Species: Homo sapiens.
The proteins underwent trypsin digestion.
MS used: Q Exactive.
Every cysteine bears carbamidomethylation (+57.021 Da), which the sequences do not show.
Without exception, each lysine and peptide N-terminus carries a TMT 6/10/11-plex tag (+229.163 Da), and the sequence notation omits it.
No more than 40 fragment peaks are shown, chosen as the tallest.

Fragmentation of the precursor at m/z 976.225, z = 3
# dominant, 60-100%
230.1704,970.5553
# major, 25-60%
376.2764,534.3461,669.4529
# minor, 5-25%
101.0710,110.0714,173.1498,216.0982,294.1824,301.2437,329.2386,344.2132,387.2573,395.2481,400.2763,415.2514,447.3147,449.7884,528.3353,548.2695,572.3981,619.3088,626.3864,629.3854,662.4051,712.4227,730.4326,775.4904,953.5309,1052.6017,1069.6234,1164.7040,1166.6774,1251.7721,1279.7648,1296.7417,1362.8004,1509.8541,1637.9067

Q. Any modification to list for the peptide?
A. No reportable modification.

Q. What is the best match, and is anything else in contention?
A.
- VALRGEDVPLTEQTVSQVLQSAK [0.99]

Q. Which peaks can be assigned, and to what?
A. 101.0710 is immonium Q, 216.0982 is SQ internal, 230.1704 is whole tag, 301.2437 is a1, 329.2386 is b1, 376.2764 is y1, 400.2763 is b2, 447.3147 is y2, 534.3461 is y3, 662.4051 is y4, 775.4904 is y5, 953.5309 is b7-NH3, 970.5553 is b7, 1052.6017 is b8-NH3, 1069.6234 is b8, 1166.6774 is b9, 1251.7721 is a10, 1279.7648 is b10, 1362.8004 is b11-H2O, 1509.8541 is b12, 1637.9067 is b13

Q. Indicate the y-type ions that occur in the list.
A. y1, y2, y3, y4 and y5.

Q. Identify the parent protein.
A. Coatomer subunit zeta-1 (COPZ1, P61923), residues 146 to 168.